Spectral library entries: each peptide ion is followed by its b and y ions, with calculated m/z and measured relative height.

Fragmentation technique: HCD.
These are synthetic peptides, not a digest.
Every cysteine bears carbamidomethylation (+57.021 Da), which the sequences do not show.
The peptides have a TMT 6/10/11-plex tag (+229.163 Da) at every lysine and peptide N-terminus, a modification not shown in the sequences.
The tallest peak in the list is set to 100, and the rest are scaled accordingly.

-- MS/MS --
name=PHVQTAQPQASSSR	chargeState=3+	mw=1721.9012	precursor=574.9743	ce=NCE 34
ProductMz,Abund,Ion
175.119,6,y(1)
232.645,4,b(2)²⁺
262.151,2,y(2)
282.179,4,b(3)²⁺
346.208,25,b(4)²⁺
349.183,2,y(3)
366.685,36,y(7)²⁺
396.732,24,b(5)²⁺
432.250,26,b(6)²⁺
436.215,9,y(4)
464.282,19,b(2)
496.280,24,b(7)²⁺
507.252,16,y(5)
563.350,18,b(3)
635.311,8,y(6)
691.409,10,b(4)
732.363,100,y(7)
792.457,4,b(5)
860.422,10,y(8)
863.494,12,b(6)
931.459,4,y(9)
991.552,14,b(7)
1032.507,5,y(10)

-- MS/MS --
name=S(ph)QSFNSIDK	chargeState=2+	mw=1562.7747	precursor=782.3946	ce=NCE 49
ProductMz,Abund,Ion
376.276,100,y(1)
397.169,7,b(1)
491.303,25,y(2)
604.387,8,y(3)
691.419,8,y(4)
805.462,5,y(5)
952.530,2,y(6)

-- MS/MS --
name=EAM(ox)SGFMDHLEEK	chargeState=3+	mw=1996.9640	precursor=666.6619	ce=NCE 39
ProductMz,Abund,Ion
359.213,15,b(1)
376.276,37,y(1)
430.250,15,b(2)
442.756,20,y(5)²⁺
500.269,4,y(6)²⁺
505.318,42,y(2)
565.789,3,y(7)²⁺
577.285,7,b(3)
626.270,9,b(9)²⁺
634.361,100,y(3)
639.323,8,y(8)²⁺
664.317,3,b(4)
667.834,5,y(9)²⁺
711.350,2,y(10)²⁺
721.339,17,b(5)
747.445,65,y(4)
868.407,11,b(6)
884.504,12,y(5)
999.531,7,y(6)
1114.475,16,b(8)
1130.571,2,y(7)

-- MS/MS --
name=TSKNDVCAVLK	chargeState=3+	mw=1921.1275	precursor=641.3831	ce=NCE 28
ProductMz,Abund,Ion
331.218,2,b(1)
376.276,11,y(1)
388.258,2,b(3)²⁺
445.279,3,b(4)²⁺
489.360,17,y(2)
502.792,100,b(5)²⁺
552.327,21,b(6)²⁺
588.428,10,y(3)
632.342,21,b(7)²⁺
659.465,11,y(4)
667.861,25,b(8)²⁺
717.395,20,b(9)²⁺
773.937,11,b(10)²⁺
796.466,4,y(10)²⁺
819.496,9,y(5)
918.564,22,y(6)

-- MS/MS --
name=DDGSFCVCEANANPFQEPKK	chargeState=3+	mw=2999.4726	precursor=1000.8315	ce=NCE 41
ProductMz,Abund,Ion
345.197,27,b(1)
376.276,63,y(1)
415.797,33,y(3)²⁺
460.224,82,b(2)
517.246,17,b(3)
544.347,9,y(5)²⁺
604.278,55,b(4)
666.408,35,y(7)²⁺
733.534,13,y(2)
751.346,68,b(5)
830.586,100,y(3)
911.377,95,b(6)
959.629,17,y(4)
1010.445,51,b(7)
1087.688,12,y(5)
1170.476,11,b(8)
1234.756,9,y(6)
1299.518,13,b(9)
1331.809,13,y(7)

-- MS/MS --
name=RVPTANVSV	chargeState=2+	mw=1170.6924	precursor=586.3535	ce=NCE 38
ProductMz,Abund,Ion
118.086,5,y(1)
205.118,26,y(2)
304.187,1,y(3)
342.224,4,b(4)²⁺
377.742,7,b(5)²⁺
386.271,9,b(1)
434.764,100,b(6)²⁺
484.298,30,b(7)²⁺
485.340,3,b(2)
527.814,27,b(8)²⁺
683.440,1,b(4)
754.477,3,b(5)
868.520,18,b(6)
967.589,2,b(7)

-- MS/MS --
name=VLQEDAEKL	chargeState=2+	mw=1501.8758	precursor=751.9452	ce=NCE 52
ProductMz,Abund,Ion
329.239,100,b(1)
442.323,28,b(2)
489.360,9,y(2)
570.381,10,b(3)
618.402,2,y(3)
689.440,4,y(4)
699.424,3,b(4)
804.466,1,y(5)
814.451,11,b(5)
885.488,1,b(6)